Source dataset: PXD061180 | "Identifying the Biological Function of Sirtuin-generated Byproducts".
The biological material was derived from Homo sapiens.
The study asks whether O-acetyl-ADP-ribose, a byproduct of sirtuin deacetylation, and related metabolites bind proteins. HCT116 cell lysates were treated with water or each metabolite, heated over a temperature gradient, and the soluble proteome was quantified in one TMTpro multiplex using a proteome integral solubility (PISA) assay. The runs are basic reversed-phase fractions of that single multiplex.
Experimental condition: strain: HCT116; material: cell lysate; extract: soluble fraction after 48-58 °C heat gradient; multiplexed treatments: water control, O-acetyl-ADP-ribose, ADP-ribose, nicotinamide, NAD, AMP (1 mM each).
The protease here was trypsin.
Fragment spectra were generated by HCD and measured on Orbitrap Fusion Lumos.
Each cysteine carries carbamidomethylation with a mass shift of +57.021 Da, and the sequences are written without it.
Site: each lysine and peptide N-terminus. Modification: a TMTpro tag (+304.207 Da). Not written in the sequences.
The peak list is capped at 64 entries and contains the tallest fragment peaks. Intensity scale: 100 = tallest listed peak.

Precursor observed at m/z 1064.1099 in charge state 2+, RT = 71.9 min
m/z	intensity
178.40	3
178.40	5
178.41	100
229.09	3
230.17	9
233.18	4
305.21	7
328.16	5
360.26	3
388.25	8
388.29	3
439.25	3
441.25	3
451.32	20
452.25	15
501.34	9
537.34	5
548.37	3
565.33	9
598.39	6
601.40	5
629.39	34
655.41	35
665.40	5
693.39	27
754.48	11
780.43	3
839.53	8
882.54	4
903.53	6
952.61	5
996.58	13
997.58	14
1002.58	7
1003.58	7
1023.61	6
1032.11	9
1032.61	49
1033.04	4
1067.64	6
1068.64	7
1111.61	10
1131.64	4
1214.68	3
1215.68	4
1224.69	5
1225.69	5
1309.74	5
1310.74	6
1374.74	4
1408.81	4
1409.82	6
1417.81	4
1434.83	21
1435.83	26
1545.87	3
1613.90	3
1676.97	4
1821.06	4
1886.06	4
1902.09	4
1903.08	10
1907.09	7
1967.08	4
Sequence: M[+15.9949]LQPLLDNQVGFK (99%)
Modifications: oxidation on M1
Calculated monoisotopic mass: 2126.2055 Da
Precursor error: -0.1 ppm
Matched intensity: 56%
Protein match: Proteasome subunit beta type-1 (PSMB1, P20618)
Location: 172-184
Species: Homo sapiens
Precursor neutral mass: 2126.205 Da
Specificity: one end was not made by the enzyme
Order taken from the database: P4-L5
Matched peaks:
178.40	3	unassigned
178.40	5	unassigned
178.41	100	unassigned
229.09	3	unassigned
230.17	9	unassigned
233.18	4	unassigned
305.21	7	whole tag
328.16	5	unassigned
360.26	3	unassigned
388.25	8	unassigned
388.29	3	unassigned
439.25	3	int PLLD
441.25	3	unassigned
451.32	20	y1
452.25	15	b1
501.34	9	b2-CH4SO
537.34	5	a2
548.37	3	unassigned
565.33	9	b2
598.39	6	y2
601.40	5	unassigned
629.39	34	b3-CH4SO
655.41	35	y3
665.40	5	a3
693.39	27	b3
754.48	11	y4
780.43	3	unassigned
839.53	8	b5-CH4SO
882.54	4	y5
903.53	6	b5
952.61	5	b6-CH4SO
996.58	13	y6
997.58	14	y6 isotope
1002.58	7	unassigned
1003.58	7	unassigned
1023.61	6	unassigned
1032.11	9	precursor-CH4SO^2
1032.61	49	unassigned
1033.04	4	unassigned
1067.64	6	b7-CH4SO
1068.64	7	b7-CH4SO isotope
1111.61	10	y7
1131.64	4	b7
1214.68	3	unassigned
1215.68	4	unassigned
1224.69	5	y8
1225.69	5	y8 isotope
1309.74	5	b9-CH4SO
1310.74	6	b9-CH4SO isotope
1374.74	4	unassigned
1408.81	4	b10-CH4SO
1409.82	6	b10-CH4SO isotope
1417.81	4	y10-NH3
1434.83	21	y10
1435.83	26	y10 isotope
1545.87	3	y11-NH3
1613.90	3	unassigned
1676.97	4	unassigned
1821.06	4	unassigned
1886.06	4	unassigned
1902.09	4	unassigned
1903.08	10	unassigned
1907.09	7	unassigned
1967.08	4	unassigned